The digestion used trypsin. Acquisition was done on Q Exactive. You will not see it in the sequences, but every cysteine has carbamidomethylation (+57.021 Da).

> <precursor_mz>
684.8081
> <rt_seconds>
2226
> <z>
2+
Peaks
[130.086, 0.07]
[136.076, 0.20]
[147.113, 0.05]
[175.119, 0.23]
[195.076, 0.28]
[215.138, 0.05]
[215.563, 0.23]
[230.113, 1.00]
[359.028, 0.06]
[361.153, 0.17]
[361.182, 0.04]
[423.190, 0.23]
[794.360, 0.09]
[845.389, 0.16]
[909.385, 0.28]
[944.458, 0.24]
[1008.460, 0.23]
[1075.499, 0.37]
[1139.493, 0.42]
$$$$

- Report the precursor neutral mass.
  The value is 1367.602 Da, the product of (m/z − 1.00728) and 2.

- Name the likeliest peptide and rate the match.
  TQMVDEEIM[Oxidation]EK [firm, 99%]

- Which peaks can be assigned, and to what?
  230.113 (b2), 1139.493 (y9), 1075.499 (y9-CH4SO), 909.385 (y7), 944.458 (y8-CH4SO), 423.190 (y3), 1008.460 (y8), 361.153 (b3), 845.389 (y7-CH4SO), 794.360 (y6), 130.086 (y1-NH3), 147.113 (y1)

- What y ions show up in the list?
  y1, y3, y6, y7, y8 and y9.

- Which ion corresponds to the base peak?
  The peak at m/z 230.113 comes from b2, that is, the first 2 residues (TQ), charge 1+.

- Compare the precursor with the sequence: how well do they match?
  m/z (calc) = 684.8047; error = +4.9 ppm.